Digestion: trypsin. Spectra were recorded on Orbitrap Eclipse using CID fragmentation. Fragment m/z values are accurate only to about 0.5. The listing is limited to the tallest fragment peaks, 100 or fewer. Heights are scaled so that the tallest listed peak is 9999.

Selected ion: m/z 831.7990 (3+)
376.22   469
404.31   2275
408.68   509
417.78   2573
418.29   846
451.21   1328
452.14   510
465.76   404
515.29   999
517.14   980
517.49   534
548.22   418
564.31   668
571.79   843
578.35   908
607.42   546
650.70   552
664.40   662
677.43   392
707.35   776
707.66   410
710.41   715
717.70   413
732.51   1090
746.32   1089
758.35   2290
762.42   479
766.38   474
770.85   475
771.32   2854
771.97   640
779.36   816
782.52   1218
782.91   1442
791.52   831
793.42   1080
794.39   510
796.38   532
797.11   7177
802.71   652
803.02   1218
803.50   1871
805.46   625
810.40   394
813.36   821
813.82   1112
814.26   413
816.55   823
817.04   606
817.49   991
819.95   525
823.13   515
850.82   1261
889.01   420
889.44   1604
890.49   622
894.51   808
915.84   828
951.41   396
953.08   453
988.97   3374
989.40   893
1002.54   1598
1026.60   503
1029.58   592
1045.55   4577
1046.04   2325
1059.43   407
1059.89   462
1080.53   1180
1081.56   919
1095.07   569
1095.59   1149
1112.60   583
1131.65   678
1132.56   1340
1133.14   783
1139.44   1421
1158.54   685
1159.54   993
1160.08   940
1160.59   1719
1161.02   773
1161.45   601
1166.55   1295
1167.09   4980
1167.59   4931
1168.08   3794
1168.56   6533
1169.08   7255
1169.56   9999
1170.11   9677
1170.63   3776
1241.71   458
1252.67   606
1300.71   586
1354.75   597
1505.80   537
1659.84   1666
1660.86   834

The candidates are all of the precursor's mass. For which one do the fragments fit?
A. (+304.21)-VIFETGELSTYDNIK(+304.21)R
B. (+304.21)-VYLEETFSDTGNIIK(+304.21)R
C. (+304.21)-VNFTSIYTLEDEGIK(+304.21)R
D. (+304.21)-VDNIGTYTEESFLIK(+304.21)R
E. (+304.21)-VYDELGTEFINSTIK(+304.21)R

Answer: A
Matches among the b and y ions: 20 for A, 6 for B, 6 for C, 9 for D and 4 for E.

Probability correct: 99%
Peak identities:
417.78,y4(2+)
1112.60,y6
1300.71,y8
707.35,y9(2+)
771.97,y10(2+)
515.29,y10(3+)
850.82,y12(2+)
915.84,y13(2+)
988.97,y14(2+)
1045.55,y15(2+)
404.31,b1
517.49,b2
664.40,b3
793.42,b4
894.51,b5
951.41,b6
1080.53,b7
1659.84,b12
1160.59,b15(2+)
816.55,y4-H2O
817.49,y4-NH3
1095.59,y6-NH3
791.52,y11-H2O(2+)
376.22,a1
794.39,b4 isotope
1081.56,b7 isotope
1660.86,b12 isotope